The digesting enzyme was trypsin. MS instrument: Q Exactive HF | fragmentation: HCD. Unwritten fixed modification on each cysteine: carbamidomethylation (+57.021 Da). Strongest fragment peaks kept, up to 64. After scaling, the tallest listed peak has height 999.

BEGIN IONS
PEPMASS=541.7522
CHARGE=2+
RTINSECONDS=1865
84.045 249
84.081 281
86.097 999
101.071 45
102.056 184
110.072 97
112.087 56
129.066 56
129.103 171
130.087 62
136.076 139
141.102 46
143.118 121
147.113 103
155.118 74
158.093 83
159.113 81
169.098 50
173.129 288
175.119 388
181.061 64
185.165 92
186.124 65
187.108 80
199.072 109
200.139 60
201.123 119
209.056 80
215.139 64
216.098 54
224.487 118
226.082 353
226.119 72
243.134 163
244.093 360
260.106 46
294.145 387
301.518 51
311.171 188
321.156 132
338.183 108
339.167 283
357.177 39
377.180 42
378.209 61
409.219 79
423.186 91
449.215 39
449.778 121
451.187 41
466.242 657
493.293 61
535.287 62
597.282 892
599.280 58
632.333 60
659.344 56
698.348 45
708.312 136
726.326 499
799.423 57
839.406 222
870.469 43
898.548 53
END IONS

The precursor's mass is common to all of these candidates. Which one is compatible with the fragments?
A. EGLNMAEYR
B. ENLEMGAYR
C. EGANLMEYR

B, peptide ENLEMGAYR. Matched b and y ions: 2 for A, 9 for B and 2 for C.

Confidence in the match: 99%
Peaks accounted for: imm. E-H2O 84.045, imm. L/I 86.097, internal GA-CO 101.071, a1 102.056, imm. R-NH3 112.087, internal GA 129.066, imm. Y 136.076, y1-NH3 158.093, y1 175.119, internal LE-CO 215.139, a2 216.098, b2-H2O 226.082, internal LE 243.134, b2 244.093, internal MGA 260.106, y2-NH3 321.156, y2 338.183, b3-H2O 339.167, b3 357.177, y3 409.219, y4-NH3 449.215, y4 466.242, y5 597.282, y6-H2O 708.312, y6 726.326, y7 839.406